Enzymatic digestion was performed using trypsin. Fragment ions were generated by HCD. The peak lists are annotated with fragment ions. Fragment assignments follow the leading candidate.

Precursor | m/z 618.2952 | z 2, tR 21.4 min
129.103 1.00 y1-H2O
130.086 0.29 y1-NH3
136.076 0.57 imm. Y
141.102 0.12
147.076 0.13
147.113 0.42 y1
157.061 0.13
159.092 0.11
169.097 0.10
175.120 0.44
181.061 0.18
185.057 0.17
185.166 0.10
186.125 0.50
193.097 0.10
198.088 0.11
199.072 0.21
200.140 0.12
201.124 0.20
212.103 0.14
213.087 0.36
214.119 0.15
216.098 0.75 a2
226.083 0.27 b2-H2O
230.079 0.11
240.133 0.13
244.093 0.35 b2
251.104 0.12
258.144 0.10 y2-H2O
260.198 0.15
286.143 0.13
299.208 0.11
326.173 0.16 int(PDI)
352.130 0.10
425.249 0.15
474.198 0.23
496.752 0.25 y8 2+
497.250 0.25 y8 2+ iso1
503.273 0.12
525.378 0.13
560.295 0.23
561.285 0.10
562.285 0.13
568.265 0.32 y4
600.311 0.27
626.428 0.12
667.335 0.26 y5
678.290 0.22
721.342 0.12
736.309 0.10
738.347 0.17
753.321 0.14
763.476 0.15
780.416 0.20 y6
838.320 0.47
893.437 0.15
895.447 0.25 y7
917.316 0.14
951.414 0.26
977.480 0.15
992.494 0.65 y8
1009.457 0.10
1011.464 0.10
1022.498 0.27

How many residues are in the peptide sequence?
10 residues.

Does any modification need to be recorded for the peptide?
None.

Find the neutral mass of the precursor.
1234.576 Da, which is the difference m/z − 1.00728 multiplied by 2.

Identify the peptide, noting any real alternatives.
#1 NEPDIVYEEK 99%

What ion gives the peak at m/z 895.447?
The ion y7 gives the peak at m/z 895.447; it corresponds to the last 7 residues (DIVYEEK), charge 1+.

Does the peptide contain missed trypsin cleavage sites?
No site was missed.

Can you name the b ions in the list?
b2.